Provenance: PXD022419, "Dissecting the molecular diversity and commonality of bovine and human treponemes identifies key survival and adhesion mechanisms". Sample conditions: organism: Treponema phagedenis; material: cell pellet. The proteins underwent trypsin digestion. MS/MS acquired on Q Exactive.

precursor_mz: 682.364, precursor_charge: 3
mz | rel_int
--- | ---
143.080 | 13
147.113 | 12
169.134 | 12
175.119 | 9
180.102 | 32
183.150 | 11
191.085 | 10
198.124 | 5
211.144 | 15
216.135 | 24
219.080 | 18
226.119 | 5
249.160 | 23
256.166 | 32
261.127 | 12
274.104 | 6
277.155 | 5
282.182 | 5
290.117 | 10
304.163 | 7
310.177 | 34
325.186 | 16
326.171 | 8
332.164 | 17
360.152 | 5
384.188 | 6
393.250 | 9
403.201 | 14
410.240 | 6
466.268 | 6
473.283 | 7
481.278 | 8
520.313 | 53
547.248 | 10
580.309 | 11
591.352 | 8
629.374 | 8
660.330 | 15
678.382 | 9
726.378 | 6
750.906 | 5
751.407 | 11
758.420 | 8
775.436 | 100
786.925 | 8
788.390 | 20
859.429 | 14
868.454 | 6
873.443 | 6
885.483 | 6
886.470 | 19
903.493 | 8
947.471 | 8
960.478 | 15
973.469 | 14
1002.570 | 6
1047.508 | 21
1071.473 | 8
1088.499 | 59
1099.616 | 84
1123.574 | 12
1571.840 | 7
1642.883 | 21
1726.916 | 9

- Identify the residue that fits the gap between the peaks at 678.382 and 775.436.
  The difference is 97.054, which corresponds to proline (P), residue mass 97.053.

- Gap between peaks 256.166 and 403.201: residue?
  The gap comes to 147.035. The residue that fits is methionine (M) with oxidation, residue mass 147.035.

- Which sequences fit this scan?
  AALM[Oxidation]AAGESKPVQPSAPIYK, probability 99%

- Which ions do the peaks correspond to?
  b2 at 143.080, y1 at 147.113, internal-PI-CO at 183.150, internal-M[Oxidation]A-CO at 191.085, internal-QP-CO at 198.124, internal-PI at 211.144, internal-SK at 216.135, internal-M[Oxidation]A at 219.080, internal-QP at 226.119, b3 at 256.166, internal-LM[Oxidation] at 261.127, internal-GES at 274.104, internal-API at 282.182, internal-M[Oxidation]AA at 290.117, y2 at 310.177, internal-PVQ at 325.186, internal-ALM[Oxidation] at 332.164, internal-QPSA at 384.188, b4 at 403.201, b5-CH4SO at 410.240, internal-PSAPI at 466.268, b6-CH4SO at 481.278, y4 at 520.313, internal-PVQPSA at 580.309, y5 at 591.352, y6 at 678.382, y14++ at 750.906, y7 at 775.436, b18++ at 868.454, y8-H2O at 885.483, y8-NH3 at 886.470, y8 at 903.493, y9 at 1002.570, y10 at 1099.616, y15 at 1571.840, y16 at 1642.883
Another precursor seems to contribute: YLDNAQLNEER (2+), giving y1 at 175.119, b2 at 277.155, y2 at 304.163, y4 at 547.248, y5 at 660.330, y6 at 788.390, y7 at 859.429, y8 at 973.469, y9 at 1088.499